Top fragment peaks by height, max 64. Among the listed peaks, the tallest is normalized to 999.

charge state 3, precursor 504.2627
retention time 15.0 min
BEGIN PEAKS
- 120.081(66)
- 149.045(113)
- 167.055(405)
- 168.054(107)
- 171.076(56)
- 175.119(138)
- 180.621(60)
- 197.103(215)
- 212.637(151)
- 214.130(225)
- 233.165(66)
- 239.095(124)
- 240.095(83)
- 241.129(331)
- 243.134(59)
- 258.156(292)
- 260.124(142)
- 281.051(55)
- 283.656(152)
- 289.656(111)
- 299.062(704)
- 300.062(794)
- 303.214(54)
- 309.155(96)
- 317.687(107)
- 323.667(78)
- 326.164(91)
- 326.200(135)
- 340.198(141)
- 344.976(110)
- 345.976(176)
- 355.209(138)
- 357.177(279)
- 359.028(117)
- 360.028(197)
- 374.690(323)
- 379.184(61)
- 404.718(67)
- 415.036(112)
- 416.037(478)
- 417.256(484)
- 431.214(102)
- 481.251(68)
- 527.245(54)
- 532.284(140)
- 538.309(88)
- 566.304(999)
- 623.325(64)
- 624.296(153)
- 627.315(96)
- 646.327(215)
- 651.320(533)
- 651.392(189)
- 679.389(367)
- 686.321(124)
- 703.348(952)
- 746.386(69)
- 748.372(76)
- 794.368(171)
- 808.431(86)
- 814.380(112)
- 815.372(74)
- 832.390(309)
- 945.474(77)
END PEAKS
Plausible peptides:
1. TRPPNLEGNDK[GG]R (confident, 99%)
Mods: a diglycine remnant of ubiquitin on K11
Formula: C61H103N23O22
Precursor mass error: +1.0 ppm
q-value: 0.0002
Marked peaks:
y1: 175.119
y2: 417.256
y3: 532.284
y4: 646.327
y4++: 323.667
y5: 703.348
y6: 832.390
y7: 945.474
y10++: 627.315
b2: 258.156
b3: 355.209
b5: 566.304
b5++: 283.656
b6: 679.389
b6++: 340.198
b7: 808.431
b7++: 404.718
y5-NH3: 686.321
y6-H2O: 814.380
y6-NH3: 815.372
b2-NH3: 241.129
a5: 538.309
a6: 651.392
int(LE): 243.134
int(PPN): 309.155
int(NLE): 357.177

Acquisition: The analysed material came from Phaffia rhodozyma. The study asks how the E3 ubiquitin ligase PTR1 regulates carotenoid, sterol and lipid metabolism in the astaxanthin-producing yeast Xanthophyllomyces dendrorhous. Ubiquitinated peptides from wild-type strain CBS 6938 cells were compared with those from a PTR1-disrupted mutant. Conditions of this sample: strain: CBS 6938; genotype: wild type; material: cells; time: 12 h culture; extract: K-ε-GG ubiquitin remnant peptide enrichment. The digesting enzyme was trypsin. The measurements used Q Exactive HF-X as the mass spectrometer and HCD for fragmentation.